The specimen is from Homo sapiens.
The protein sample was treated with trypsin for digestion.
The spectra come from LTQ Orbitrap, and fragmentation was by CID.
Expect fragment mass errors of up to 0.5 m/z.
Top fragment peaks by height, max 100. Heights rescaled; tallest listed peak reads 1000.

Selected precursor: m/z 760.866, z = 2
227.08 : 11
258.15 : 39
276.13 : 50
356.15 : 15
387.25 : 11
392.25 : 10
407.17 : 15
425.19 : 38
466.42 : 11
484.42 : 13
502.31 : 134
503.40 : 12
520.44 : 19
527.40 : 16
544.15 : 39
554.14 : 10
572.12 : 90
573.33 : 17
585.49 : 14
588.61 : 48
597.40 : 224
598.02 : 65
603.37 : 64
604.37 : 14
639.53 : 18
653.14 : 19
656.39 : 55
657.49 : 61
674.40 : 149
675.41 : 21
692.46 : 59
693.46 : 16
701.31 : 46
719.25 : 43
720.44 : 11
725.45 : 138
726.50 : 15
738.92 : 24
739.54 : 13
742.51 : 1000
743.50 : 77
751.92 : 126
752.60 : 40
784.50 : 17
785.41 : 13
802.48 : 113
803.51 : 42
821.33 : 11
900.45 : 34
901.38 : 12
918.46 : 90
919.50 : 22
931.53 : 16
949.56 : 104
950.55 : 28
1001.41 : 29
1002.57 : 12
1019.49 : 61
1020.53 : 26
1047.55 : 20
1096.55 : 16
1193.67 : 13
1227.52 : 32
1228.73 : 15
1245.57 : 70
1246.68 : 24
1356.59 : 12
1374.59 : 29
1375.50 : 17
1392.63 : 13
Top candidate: [-17.0265]-QSEPFFKATPEEK
Match probability: 99%
Modifications: cyclisation to pyroglutamate on the N-terminus
Formula: C70H101N15O23
Calculated monoisotopic mass: 1519.7195 Da
Share of listed intensity explained: 49%
Bond coverage: 9 of 12
Taxon: Homo sapiens
Stretches of unproven order: Q1-E3, P10-E11
Fragment matches: y2 +EK (276.13); y4 +PE (502.31); y5 +T (603.37); y6 +A (674.40); y7 +K (802.48); y8 +F (949.56); y10^2 +PF (597.40); b4 (425.19); b5 +F (572.12); b6 +F (719.25); b8 +KA (918.46); b9 +T (1019.49); b11 +PE (1245.57); b12 +E (1374.59); y2-H2O (258.15); y6-H2O (656.39); b6-H2O (701.31); b8-H2O (900.45); b9-H2O (1001.41); b11-H2O (1227.52); a5 (544.15); prec-H2O^2 (751.92); y4+i (503.40); y5+i (604.37); y6+i (675.41); b6+i (720.44); y7+i (803.51); b8+i (919.50); y8+i (950.55); b9+i (1020.53); b11+i (1246.68); b12+i (1375.50)